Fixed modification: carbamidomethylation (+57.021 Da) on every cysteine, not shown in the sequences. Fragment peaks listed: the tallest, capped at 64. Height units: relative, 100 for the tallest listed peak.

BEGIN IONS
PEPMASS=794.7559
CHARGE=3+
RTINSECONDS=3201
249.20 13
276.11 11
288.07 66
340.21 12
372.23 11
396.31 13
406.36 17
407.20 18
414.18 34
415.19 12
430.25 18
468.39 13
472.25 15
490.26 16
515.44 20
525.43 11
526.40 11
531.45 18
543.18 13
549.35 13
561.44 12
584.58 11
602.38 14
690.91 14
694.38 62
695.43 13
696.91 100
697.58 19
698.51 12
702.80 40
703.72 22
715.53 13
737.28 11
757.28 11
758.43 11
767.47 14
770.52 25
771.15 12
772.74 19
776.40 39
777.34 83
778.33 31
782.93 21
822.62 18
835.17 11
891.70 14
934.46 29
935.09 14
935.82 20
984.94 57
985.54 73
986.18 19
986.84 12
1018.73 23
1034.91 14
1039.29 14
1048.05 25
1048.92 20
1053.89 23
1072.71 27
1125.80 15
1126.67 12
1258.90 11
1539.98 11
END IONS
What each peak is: [(288.07, "y2"), (396.31, "b3-H2O"), (414.18, "b3"), (415.19, "b3 iso1"), (515.44, "b4"), (531.45, "y4"), (602.38, "b5"), (694.38, "y5"), (695.43, "y5 iso1"), (702.80, "y17^3"), (715.53, "b6"), (757.28, "y18^3"), (770.52, "y12^2"), (822.62, "y6"), (934.46, "y15^2"), (984.94, "y16^2"), (985.54, "y7"), (1039.29, "b17-H2O^2"), (1048.05, "b17^2"), (1053.89, "y17^2 or b9"), (1072.71, "y8"), (1539.98, "y12")]
Top candidate: IYHTSIKPLEQSYKYNELR
Est. probability: 99%
Modifications: none; Theoretical neutral mass: 2381.2379 Da; Matched intensity: 43%; Protein match: Sarcalumenin (Srl, Q7TQ48); Protein positions: 62-80; Order taken from the database: P8-Q11, N16-E17, L18-R19

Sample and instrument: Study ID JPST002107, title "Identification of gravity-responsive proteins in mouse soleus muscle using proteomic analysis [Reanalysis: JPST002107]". The sample material stems from Mus musculus. Sample conditions: strain: C57BL/6J; material: soleus muscle; treatment: spaceflight. Enzyme used for proteolysis: trypsin. The experiment used LTQ Orbitrap Elite as its mass spectrometer. Fragment m/z values are accurate only to about 0.5.